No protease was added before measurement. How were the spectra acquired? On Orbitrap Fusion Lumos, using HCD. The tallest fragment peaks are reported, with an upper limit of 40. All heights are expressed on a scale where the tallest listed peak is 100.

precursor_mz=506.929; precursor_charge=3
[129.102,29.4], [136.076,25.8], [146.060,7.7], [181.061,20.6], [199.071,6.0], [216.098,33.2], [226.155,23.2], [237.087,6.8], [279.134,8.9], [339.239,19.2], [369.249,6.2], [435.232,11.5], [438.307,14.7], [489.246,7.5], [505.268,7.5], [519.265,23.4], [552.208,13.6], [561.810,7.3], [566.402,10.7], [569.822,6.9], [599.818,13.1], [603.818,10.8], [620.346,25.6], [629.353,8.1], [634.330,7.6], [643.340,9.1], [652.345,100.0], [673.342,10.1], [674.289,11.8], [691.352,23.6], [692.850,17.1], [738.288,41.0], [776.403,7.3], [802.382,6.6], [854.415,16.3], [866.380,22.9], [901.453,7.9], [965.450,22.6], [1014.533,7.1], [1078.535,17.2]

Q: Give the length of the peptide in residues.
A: Number of residues: 12.

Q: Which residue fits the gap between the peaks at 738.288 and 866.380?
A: The gap amounts to 128.092; the matching residue is lysine (K) at residue mass 128.095.

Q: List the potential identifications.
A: SQPKIVKWDRDM(ox)
Probability correct: 99%
Close rivals: none close

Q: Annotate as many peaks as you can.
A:
- 199.071: b2-NH3
- 216.098: b2
- 226.155: int PK
- 339.239: int PKI
- 435.232: y10^3
- 438.307: int PKIV
- 552.208: y4
- 566.402: int PKIVK
- 603.818: y9^2
- 620.346: y10-CH4SO^2
- 643.340: y10-H2O^2
- 652.345: y10^2
- 674.289: y5-CH4SO
- 738.288: y5
- 802.382: y6-CH4SO
- 866.380: y6
- 901.453: y7-CH4SO
- 965.450: y7
- 1014.533: y8-CH4SO
- 1078.535: y8